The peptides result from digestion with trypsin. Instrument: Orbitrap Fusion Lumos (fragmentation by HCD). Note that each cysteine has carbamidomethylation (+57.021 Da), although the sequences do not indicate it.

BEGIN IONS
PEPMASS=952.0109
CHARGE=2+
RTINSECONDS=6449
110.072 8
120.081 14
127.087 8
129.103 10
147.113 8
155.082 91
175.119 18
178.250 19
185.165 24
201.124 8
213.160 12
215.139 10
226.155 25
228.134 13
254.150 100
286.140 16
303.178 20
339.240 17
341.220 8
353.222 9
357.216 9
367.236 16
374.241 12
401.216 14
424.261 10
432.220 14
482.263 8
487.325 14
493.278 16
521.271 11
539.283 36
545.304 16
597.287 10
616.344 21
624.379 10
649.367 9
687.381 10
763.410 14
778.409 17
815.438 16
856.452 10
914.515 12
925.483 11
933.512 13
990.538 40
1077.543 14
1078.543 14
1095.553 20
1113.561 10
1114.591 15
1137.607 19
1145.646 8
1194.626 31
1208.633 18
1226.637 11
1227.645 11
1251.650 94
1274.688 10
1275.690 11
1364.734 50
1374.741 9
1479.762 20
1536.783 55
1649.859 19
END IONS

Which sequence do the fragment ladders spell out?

The uncharged mass of the precursor at m/z 952.0109 (2+) is 1902.007 Da.

y ladder from the C-terminus, baseline water + proton = 19.018:
y1 175.119: +156.101 = R
y? 303.178: +128.059 = a gap (could be Q, or A + G, in either order)
y? 432.220: +129.042 = E
y? 545.304: +113.084 = L/I
y? 616.344: +71.040 = A
y? 763.410: +147.066 = F
y? 933.512: +170.102 = a gap (could be A + V, or G + L/I, in either order)
y? 990.538: +57.026 = G
y? 1137.607: +147.069 = F
y? 1194.626: +57.019 = G
y? 1251.650: +57.024 = G
y? 1364.734: +113.084 = L/I
y? 1479.762: +115.028 = D
y? 1536.783: +57.021 = G
y? 1649.859: +113.076 = L/I
From the final y ion to the full peptide (MH+): 253.16 = a gap (could be P + R, in either order)

b ladder, starting at 1.007 for a proton, read from the N-terminus:
b2 155.082: +154.075 = a gap (could be G + P, in either order)
b3 254.150: +99.068 = V
b4 367.236: +113.086 = L/I
b5 424.261: +57.025 = G
b6 539.283: +115.022 = D

Putting the steps together: <gap 154.075>VLGDLGGFG<gap 170.102>FALE<gap 128.059>R. This is not a full sequence. L = Leu or Ile.

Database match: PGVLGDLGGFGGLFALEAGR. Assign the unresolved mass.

154.075 Da is PG, whose residues add up to 154.074.
170.102 Da is GL, whose residues add up to 170.106.
128.059 Da is AG, whose residues add up to 128.059.
Peptide mass: 1902.000 Da (calculated).

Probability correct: 0.99
Assignments:
m/z 175.12: y1 +R
m/z 303.18: y3 +AG
m/z 432.22: y4 +E
m/z 545.30: y5 +L
m/z 616.34: y6 +A
m/z 763.41: y7 +F
m/z 933.51: y9 +GL
m/z 990.54: y10 +G
m/z 1137.61: y11 +F
m/z 1194.63: y12 +G
m/z 1251.65: y13 +G
m/z 1364.73: y14 +L
m/z 1479.76: y15 +D
m/z 1536.78: y16 +G
m/z 1649.86: y17 +L
m/z 155.08: b2 +PG
m/z 254.15: b3 +V
m/z 367.24: b4 +L
m/z 424.26: b5 +G
m/z 539.28: b6 +D
m/z 521.27: b6-H2O
m/z 127.09: a2
m/z 226.16: a3
m/z 339.24: a4
m/z 185.17: int VL-CO
m/z 213.16: int VL
m/z 228.13: int LGG
m/z 286.14: int LGD
m/z 120.08: imm F